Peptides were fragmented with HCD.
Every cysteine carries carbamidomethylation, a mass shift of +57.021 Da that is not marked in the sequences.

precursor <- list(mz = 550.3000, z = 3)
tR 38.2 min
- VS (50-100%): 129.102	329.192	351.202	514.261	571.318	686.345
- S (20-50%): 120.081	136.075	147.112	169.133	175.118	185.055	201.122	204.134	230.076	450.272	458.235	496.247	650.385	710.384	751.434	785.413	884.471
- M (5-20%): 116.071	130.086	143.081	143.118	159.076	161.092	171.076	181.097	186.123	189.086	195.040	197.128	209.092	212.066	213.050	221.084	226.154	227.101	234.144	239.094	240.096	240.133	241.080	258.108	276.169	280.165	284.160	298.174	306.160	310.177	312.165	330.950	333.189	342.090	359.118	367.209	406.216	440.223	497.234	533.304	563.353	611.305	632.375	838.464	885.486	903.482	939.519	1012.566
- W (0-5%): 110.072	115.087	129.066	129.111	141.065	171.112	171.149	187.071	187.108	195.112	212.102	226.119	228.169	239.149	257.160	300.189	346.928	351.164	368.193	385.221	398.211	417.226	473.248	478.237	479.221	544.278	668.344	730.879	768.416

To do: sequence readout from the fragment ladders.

Precursor record: m/z 550.3000 | charge 3+ | neutral mass 1647.878 Da.

From a start of water plus a proton (19.018), the y ions read from the C-terminal end:
y1 147.112: +128.094 = K
y2 204.134: +57.022 = G
y3 351.202: +147.068 = F
y4 450.272: +99.070 = V
y5 563.353: +113.081 = L/I
y6 650.385: +87.032 = S
y7 751.434: +101.049 = T
y8 838.464: +87.030 = S
y9 939.519: +101.055 = T
From the last y ion to the intact peptide (MH+): 709.37 = a stretch of undetermined residues

Start at 1.007 (a proton) and follow the b series from the N-terminus:
b2 257.160: +256.153 = a gap (could be K + Q, in either order)
b3 385.221: +128.061 = Q
b4 514.261: +129.040 = E
b6 710.384: +196.123 = a gap (could be P + V, in either order)

So far the sequence reads [256.153 Da]QE[196.123 Da]TSTSLVFGK, with masses in place of the unread parts. Each L may be isoleucine.

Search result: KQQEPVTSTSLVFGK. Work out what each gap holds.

256.153 Da is KQ, whose residues add up to 256.154.
196.123 Da is PV, whose residues add up to 196.121.
Its calculated mass is 1647.883 Da, and the precursor gives 1647.878.

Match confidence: firm, 99%
Annotation:
b2-H2O++: 120.081
y1-H2O: 129.102
y1-NH3: 130.086
y1: 147.112
y2-H2O: 186.123
y2-NH3: 187.108
y2: 204.134
b2-H2O: 239.149
b2-NH3: 240.133
b2: 257.160
int(PVT-H2O): 280.165
int(PVT): 298.174
int(SLV): 300.189
b5++: 306.160
y3-H2O: 333.189
y3: 351.202
b3-H2O: 367.209
b3-NH3: 368.193
b3: 385.221
b7++: 406.216
y4: 450.272
b4-H2O: 496.247
b4-NH3: 497.234
b4: 514.261
y5: 563.353
y6-H2O: 632.375
y6: 650.385
b6: 710.384
y7: 751.434
y8: 838.464
y9: 939.519